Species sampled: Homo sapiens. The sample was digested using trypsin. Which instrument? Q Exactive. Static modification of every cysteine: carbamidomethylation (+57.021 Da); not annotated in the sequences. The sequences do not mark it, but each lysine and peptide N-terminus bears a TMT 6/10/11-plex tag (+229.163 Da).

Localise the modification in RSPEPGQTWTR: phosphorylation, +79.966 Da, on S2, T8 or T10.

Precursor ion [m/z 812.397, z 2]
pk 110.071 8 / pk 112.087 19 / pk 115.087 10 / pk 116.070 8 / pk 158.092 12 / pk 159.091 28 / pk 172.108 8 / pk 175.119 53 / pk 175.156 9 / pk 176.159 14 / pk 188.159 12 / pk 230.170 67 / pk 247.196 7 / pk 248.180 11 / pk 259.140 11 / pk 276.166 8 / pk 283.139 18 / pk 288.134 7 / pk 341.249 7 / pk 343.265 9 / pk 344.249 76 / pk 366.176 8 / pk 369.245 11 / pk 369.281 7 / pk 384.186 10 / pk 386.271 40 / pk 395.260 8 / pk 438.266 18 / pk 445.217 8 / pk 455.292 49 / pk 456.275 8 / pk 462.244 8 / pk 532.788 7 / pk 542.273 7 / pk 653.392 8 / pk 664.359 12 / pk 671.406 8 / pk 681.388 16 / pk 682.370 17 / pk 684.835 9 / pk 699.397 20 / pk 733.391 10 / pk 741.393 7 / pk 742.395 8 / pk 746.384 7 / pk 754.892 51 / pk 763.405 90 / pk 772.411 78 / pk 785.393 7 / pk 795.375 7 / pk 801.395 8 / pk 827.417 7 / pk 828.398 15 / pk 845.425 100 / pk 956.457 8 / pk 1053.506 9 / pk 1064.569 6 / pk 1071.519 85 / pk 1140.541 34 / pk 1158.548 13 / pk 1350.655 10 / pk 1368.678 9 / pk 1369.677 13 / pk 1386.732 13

The modification resides on S2; written in full, RS(+79.97)PEPGQTWTR. Fits S2, not T8: y7 at 845.425 and y9 at 1071.519. The assignment to S2 agrees with y3 at 462.244, y7 at 845.425 and y9 at 1071.519, while the assignment to T10 does not.

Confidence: 95%
Assigned peaks: 175.119 -> y1 | 276.166 -> y2 | 462.244 -> y3 | 845.425 -> y7 | 1071.519 -> y9 | 386.271 -> b1 | 158.092 -> y1-NH3 | 259.140 -> y2-NH3 | 445.217 -> y3-NH3 | 366.176 -> y6-NH3^2+ | 827.417 -> y7-H2O | 828.398 -> y7-NH3 | 956.457 -> y8-H2O | 1053.506 -> y9-H2O | 1140.541 -> y10-H3PO4 | 455.292 -> b2-H3PO4 | 681.388 -> b4-H3PO4 | 1064.569 -> b8-H3PO4 | 532.788 -> b8-H3PO4^2+ | 763.405 -> precursor-H3PO4^2+ | 283.139 -> internal-PGQ | 288.134 -> internal-TW | 384.186 -> internal-PGQT | 112.087 -> immonium R-NH3 | 159.091 -> immonium W | 230.170 -> intact tag